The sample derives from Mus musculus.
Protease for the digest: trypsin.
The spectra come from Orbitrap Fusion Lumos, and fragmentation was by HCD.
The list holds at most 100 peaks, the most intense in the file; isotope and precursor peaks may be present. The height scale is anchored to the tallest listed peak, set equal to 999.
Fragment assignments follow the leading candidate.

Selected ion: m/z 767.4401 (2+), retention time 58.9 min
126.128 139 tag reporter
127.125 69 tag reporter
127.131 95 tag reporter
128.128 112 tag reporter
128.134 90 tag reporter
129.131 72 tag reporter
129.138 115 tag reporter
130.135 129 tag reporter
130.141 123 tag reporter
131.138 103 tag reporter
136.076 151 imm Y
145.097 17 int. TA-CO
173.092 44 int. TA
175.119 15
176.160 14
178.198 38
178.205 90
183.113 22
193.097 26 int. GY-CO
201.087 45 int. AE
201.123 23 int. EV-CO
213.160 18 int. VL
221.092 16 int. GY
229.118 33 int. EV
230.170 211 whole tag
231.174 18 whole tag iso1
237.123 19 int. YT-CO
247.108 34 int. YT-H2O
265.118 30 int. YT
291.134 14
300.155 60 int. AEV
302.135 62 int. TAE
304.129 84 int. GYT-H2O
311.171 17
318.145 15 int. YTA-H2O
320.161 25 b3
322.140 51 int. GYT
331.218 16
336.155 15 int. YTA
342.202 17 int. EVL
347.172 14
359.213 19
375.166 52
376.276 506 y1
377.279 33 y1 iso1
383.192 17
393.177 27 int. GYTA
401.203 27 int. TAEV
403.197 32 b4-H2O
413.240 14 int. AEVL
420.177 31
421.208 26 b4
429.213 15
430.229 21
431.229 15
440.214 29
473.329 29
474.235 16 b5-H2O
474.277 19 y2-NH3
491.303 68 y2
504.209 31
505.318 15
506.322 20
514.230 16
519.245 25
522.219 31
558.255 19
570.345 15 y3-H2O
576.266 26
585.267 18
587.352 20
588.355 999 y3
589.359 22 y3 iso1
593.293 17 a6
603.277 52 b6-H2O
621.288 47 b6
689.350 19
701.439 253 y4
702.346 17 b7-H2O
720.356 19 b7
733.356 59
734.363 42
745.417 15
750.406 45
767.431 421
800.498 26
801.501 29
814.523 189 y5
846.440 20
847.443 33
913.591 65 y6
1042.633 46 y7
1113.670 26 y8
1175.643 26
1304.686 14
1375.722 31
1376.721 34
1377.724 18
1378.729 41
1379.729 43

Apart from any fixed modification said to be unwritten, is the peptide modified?
Yes, it carries a TMT 6/10/11-plex tag on K12.

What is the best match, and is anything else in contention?
VGYTAEVLLPDK[TMT6plex]
Conf.: 99%